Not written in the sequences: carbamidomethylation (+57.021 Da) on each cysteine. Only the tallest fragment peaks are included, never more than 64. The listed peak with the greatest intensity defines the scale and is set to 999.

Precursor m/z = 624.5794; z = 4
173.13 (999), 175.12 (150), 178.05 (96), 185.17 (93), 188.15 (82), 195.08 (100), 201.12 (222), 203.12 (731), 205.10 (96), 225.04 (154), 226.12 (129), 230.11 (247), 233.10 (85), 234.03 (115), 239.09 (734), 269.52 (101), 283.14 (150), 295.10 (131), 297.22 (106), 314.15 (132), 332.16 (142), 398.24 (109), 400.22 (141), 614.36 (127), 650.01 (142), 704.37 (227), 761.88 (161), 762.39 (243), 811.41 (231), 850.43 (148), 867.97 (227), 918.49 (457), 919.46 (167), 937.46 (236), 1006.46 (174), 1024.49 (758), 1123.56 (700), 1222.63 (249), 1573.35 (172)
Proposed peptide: VMTVTQTLVDGKVVSSSTETKER - confident, 99%
Elemental formula: C104H183N29O39S
Precursor error: -2.6 ppm
Matched intensity: 65%
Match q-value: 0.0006
Neutral mass: 2494.288 Da
Peak identities: int(TV-CO) at 173.13, y9+ at 1024.49, a2+ at 203.12, y10+ at 1123.56, y17++ at 918.49, y11+ at 1222.63, int(TQ) at 230.11, y8+ at 937.46, y16++ at 867.97, y13++ at 704.37, int(TV) at 201.12, y14++ at 761.88, y1+ at 175.12, y7+ at 850.43, b3+ at 332.16, int(VDGK) at 400.22, b3-H2O+ at 314.15, int(MT-CO) at 205.10, int(MT) at 233.10

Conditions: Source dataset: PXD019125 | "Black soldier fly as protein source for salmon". Source species: Salmo salar. Recorded for this sample: material: skin mucus; time: 7 weeks of feeding. The digest was prepared with trypsin. The peptide ions were fragmented by HCD; the mass spectrometer was Q Exactive.